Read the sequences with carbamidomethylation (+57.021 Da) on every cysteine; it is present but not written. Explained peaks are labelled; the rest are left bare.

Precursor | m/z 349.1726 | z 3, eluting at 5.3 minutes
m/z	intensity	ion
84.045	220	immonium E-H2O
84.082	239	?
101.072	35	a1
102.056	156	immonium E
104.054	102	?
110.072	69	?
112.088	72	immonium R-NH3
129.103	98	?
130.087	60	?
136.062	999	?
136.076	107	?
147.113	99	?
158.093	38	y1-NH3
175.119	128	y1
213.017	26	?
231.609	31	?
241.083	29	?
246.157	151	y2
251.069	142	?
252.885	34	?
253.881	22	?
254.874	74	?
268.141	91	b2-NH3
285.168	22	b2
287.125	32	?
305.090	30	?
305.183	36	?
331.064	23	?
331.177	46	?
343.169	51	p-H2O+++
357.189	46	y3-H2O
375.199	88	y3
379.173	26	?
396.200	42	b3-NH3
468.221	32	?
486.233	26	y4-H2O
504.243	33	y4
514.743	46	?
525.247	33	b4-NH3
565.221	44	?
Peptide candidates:
- QRQEEEAR - very high, 99%
Molecular formula: C40H68N16O17
Calculated mass: 1044.4948 Da
Precursor mass error: +1.1 ppm
Residues the ladder does not order: Q1-R2, Q3-E4

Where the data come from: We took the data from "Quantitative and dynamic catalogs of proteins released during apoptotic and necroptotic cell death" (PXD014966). The sample material stems from Homo sapiens. Recorded for this sample: time: 3 h; method: label-free. Protease used: trypsin. Fragment ions were generated by HCD.